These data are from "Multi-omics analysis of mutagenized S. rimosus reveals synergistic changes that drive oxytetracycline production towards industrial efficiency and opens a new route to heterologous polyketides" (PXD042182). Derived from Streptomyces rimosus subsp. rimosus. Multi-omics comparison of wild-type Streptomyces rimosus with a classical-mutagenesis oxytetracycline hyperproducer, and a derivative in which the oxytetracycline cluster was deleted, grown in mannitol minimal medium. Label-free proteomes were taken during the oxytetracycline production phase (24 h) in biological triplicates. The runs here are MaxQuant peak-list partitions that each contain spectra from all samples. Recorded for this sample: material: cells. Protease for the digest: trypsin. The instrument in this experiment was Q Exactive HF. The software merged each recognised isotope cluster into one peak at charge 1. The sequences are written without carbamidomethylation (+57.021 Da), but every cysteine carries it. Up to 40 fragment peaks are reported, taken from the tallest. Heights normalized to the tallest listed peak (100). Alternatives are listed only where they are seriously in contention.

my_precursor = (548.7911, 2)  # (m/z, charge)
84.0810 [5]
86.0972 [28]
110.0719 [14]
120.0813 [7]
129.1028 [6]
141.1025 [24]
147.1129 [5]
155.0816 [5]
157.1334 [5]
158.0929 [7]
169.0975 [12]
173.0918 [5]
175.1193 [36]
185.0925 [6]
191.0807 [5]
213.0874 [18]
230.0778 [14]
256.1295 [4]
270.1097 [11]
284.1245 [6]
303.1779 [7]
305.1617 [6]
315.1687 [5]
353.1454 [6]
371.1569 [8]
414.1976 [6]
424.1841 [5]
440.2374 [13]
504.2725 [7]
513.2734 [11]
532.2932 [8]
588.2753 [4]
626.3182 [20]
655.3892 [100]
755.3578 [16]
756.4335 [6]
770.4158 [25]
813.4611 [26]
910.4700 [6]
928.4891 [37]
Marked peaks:
141.10,a2
158.09,y1-NH3
169.10,b2
175.12,y1
185.09,int(PD-CO)
213.09,int(PD)
256.13,a3
270.11,int(PDG)
284.12,b3
371.16,int(PDGT)
424.18,b5-H2O
504.27,y10-H2O^2
513.27,y10^2
655.39,y6
756.43,y7
813.46,y8
910.47,y9-H2O
928.49,y9
Top hit: APDGTPVNAVR
Certainty: almost certain
Modified residues: none
Chemical formula: C46H77N15O16
Monoisotopic mass: 1095.5673 Da
Error: +0.3 ppm
Matched intensity: 60%
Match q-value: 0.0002
Species: Streptomyces rimosus